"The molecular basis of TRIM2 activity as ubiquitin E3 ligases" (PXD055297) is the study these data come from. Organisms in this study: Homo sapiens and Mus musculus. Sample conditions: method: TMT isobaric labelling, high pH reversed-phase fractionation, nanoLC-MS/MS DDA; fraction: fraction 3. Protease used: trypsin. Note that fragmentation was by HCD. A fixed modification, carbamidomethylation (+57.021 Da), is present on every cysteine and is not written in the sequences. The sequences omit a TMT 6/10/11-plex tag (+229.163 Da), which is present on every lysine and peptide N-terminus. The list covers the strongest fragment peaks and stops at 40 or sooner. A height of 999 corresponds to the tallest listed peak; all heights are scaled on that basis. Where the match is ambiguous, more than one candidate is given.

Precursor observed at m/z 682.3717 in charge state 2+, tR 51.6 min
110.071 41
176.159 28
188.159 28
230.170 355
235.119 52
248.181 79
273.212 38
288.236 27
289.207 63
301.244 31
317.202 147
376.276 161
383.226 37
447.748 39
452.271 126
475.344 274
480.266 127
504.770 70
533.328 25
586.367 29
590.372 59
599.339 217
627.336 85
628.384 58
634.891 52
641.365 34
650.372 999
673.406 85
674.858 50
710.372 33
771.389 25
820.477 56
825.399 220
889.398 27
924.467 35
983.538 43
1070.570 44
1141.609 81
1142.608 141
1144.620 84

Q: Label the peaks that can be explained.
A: 376.276 (y1 +K), 475.344 (y2 +V), 590.372 (y3 +D), 317.202 (b1 +S), 480.266 (b2 +Y), 627.336 (b3 +F), 889.398 (b5 +M(ox)D), 673.406 (y4-CH4SO), 820.477 (y5-CH4SO), 983.538 (y6-CH4SO), 710.372 (b4-CH4SO), 825.399 (b5-CH4SO), 924.467 (b6-CH4SO), 289.207 (a1), 452.271 (a2), 599.339 (a3), 650.372 (parent-CH4SO^2), 230.170 (intact tag)

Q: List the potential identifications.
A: SYFM(ox)DVK (99%)